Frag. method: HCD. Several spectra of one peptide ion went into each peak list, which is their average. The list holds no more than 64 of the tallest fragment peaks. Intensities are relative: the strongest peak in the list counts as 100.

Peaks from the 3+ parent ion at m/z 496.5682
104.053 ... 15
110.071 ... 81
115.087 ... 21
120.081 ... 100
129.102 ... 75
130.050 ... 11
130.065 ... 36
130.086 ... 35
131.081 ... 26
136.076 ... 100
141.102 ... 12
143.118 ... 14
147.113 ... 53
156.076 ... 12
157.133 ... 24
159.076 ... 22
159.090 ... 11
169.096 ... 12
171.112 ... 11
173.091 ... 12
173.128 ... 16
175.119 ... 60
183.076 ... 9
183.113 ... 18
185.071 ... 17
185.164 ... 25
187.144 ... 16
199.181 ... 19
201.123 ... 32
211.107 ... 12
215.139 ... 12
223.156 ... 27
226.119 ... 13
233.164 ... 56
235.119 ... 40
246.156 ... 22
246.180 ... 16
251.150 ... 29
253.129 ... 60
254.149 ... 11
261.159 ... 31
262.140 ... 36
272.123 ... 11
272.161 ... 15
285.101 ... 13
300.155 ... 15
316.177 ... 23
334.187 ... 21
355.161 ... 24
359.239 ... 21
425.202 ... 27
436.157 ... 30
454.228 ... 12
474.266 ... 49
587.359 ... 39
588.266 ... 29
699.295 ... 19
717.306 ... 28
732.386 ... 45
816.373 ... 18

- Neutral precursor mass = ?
  Subtract 1.00728 from the m/z and multiply the result by 3: 1486.683 Da.

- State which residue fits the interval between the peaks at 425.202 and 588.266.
  Gap: 163.064 | Match: tyrosine (Y) | Residue mass: 163.063

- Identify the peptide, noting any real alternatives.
  SALAEAEVEYYDK
Estimated probability: 99%

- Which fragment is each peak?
  136.076 = immonium Y | 129.102 = y1-18 | 147.113 = y1 | 262.140 = y2 | 130.086 = y1-17 | 588.266 = y4 | 717.306 = y5 | 425.202 = y3 | 131.081 = a2 | 159.076 = b2 | 699.295 = y5-18 | 816.373 = y6 | 272.161 = b3 | 300.155 = internal-AEV | 454.228 = b5-18 | 272.123 = internal-AEA | 254.149 = b3-18

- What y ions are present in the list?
  y1, y2, y3, y4, y5 and y6.

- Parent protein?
  Isoleucine--tRNA ligase (ileS, P00956), residues 193 to 205.

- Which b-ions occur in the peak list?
  b2 and b3.

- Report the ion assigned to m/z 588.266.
  m/z 588.266: y4, the last 4 residues (YYDK), charge 1+.